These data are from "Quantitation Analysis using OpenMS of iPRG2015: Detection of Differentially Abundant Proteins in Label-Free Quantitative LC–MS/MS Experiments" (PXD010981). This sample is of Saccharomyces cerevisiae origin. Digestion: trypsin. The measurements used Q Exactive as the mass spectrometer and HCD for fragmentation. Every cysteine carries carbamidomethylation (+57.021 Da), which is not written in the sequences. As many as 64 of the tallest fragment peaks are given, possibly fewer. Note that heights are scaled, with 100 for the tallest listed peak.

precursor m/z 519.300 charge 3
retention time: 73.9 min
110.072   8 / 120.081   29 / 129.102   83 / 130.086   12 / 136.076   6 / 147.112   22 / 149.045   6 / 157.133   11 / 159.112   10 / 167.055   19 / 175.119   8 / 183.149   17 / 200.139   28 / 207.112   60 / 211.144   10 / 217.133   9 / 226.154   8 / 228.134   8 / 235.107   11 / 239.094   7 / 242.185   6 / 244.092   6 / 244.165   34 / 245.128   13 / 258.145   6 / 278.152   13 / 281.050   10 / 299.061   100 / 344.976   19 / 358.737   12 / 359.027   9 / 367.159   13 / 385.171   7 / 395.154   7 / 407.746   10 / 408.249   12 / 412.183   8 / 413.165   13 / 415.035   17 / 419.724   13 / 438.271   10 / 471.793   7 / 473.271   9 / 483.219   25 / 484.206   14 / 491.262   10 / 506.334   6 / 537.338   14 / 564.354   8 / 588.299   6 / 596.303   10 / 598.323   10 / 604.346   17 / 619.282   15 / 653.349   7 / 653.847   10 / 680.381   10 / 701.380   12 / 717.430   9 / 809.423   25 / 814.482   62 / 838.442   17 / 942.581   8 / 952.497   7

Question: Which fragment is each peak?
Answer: 147.112 y1, 278.152 y2, 491.262 y4, 604.346 y5, 717.430 y6, 814.482 y7, 407.746 y7(2+), 942.581 y8, 471.793 y8(2+), 438.271 y12(3+), 244.092 b2, 129.102 y1-H2O, 130.086 y1-NH3, 412.183 b4-H2O, 413.165 b4-NH3, 483.219 b5-H2O, 484.206 b5-NH3, 596.303 b6-H2O, 258.145 internal SVA, 537.338 internal PIINV

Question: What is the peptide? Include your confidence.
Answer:
1. QDSVAIKPIINVMK [0.99]